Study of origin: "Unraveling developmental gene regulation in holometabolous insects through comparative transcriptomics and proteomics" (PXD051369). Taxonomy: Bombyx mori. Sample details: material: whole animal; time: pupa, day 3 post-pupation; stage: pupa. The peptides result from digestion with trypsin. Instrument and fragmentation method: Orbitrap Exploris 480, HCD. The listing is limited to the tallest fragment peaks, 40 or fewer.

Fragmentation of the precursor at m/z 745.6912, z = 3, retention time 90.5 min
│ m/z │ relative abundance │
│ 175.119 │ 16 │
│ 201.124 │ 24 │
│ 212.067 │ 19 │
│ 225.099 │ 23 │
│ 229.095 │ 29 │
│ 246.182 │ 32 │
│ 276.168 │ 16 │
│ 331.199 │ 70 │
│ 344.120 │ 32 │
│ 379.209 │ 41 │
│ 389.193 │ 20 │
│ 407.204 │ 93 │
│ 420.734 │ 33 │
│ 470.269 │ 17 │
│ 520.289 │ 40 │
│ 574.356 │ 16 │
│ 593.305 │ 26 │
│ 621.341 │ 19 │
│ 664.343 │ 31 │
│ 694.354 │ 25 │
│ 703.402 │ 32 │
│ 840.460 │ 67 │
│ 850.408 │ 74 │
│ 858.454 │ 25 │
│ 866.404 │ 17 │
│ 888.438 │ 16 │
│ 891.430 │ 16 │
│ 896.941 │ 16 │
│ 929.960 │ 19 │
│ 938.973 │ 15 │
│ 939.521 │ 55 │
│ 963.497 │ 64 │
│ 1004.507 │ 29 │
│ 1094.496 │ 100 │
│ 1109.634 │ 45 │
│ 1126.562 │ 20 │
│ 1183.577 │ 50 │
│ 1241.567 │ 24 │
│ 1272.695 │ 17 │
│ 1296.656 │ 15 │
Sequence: NNDVTLISHFPMSDAPASYR [0.90]
Modified residues: none | Precursor mass error: +4.1 ppm | Cleavages seen: 9 of 19 | Protein match: UDP-glucuronosyltransferase (UGT44A1, G9LPV9) | Organism: Bombyx mori | Observed mass: 2234.052 Da | Residues whose order the peaks leave open: T5-H9, P11-M12, S13-D14, P16-Y19
Peak labels:
175.119  y1
593.305  y5
664.343  y6
866.404  y8
1094.496  y10
1241.567  y11
896.941  y16++
229.095  b2
344.120  b3
407.204  y3-H2O
212.067  b2-NH3